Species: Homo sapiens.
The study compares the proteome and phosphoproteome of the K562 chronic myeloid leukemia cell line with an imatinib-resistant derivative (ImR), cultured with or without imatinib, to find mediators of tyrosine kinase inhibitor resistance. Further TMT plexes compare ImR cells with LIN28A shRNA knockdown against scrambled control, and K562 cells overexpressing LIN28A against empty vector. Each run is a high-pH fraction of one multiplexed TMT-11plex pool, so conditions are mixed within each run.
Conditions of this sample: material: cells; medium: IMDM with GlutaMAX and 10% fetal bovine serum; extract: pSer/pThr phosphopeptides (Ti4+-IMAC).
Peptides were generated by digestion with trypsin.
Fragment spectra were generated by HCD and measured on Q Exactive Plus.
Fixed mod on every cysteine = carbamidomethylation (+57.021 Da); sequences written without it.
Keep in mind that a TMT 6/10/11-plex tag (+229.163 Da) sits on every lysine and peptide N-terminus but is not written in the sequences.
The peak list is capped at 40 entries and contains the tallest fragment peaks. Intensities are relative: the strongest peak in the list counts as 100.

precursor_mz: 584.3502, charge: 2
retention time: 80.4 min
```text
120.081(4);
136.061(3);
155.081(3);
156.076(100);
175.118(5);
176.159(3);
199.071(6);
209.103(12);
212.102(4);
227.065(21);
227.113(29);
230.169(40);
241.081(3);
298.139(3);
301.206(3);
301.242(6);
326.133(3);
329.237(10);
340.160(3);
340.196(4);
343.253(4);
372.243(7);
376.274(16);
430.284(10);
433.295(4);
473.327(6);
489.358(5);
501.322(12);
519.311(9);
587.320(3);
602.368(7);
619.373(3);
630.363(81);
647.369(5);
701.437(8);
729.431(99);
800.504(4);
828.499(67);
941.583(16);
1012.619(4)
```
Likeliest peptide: VTAEVVLAH [99%]
Elemental formula: C50[13C]4H91N12[15N]O15 | Precursor error: -0.3 ppm | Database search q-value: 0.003 | Protein's organism: Homo sapiens | Specificity: one end was not made by the enzyme | Order taken from the database: none
Matched peaks:
y1 156.076
y2 227.113
y3 340.196
b1 329.237
b2 430.284
b3 501.322
b4 630.363
b5 729.431
b6 828.499
b7 941.583
b8 1012.619
y2-H2O 209.103
a1 301.242
a3 473.327
a4 602.368
a5 701.437
a6 800.504
cleaved tag 230.169